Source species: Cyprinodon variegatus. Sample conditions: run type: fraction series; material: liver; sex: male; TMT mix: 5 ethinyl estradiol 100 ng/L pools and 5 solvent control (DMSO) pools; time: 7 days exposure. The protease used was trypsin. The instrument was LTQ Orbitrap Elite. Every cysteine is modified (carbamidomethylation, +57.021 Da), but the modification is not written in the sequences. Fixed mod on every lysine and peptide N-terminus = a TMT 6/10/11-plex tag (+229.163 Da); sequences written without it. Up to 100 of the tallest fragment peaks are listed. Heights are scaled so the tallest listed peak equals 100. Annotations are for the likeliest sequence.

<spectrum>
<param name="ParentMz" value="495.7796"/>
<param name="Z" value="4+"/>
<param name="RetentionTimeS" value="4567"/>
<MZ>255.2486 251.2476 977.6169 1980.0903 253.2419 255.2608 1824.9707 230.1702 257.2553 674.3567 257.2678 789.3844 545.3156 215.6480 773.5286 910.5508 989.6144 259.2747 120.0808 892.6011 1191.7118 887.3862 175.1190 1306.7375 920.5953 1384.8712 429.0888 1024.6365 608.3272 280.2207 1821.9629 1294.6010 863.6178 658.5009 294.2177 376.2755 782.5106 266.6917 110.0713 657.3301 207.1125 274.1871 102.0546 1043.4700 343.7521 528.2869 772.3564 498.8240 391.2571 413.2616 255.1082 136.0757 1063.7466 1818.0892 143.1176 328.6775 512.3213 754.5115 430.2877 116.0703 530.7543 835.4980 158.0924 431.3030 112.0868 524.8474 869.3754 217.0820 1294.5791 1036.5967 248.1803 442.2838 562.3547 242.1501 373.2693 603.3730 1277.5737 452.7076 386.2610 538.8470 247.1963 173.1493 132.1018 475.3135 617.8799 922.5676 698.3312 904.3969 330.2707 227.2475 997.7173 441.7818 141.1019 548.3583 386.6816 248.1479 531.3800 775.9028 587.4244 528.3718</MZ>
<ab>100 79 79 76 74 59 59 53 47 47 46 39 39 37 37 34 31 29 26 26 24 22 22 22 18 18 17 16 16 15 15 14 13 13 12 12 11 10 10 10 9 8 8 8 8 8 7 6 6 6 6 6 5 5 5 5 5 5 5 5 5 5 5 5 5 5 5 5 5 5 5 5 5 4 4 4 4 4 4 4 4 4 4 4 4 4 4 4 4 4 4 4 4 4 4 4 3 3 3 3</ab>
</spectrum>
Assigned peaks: 977.62 (b5), 1980.09 (prec), 230.17 (cleaved tag), 674.36 (y5), 789.38 (y6), 545.32 (y4), 215.65 (y3++), 773.53 (b3), 120.08 (imm(F)), 892.60 (a4), 1191.71 (b7), 887.39 (y7-NH3), 175.12 (y1), 1306.74 (b8), 920.60 (b4), 1294.60 (y11), 658.50 (a2), 294.22 (b1++), 657.33 (y5-NH3), 274.19 (y2), 102.05 (imm(E)), 1043.47 (y9-NH3), 343.75 (b2++), 528.29 (y4-NH3), 772.36 (y6-NH3), 413.26 (y3-NH3), 328.68 (y5-H2O++), 430.29 (y3), 530.75 (y9++), 158.09 (y1-NH3), 112.09 (imm(R-NH3)), 1277.57 (y11-NH3), 452.71 (y7++), 538.85 (b6++), 386.68 (y6-NH3++), 775.90 (b10++), 587.42 (b1)
Matches:
1) KVSFGVDDEDRVR (prob. 0.99)
Modified residues: only the fixed ones | Calculated mass: 1979.0842 Da | Bond coverage: 12 of 12 | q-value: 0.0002 | Observed mass: 1979.089 Da | Residues whose order the peaks leave open: none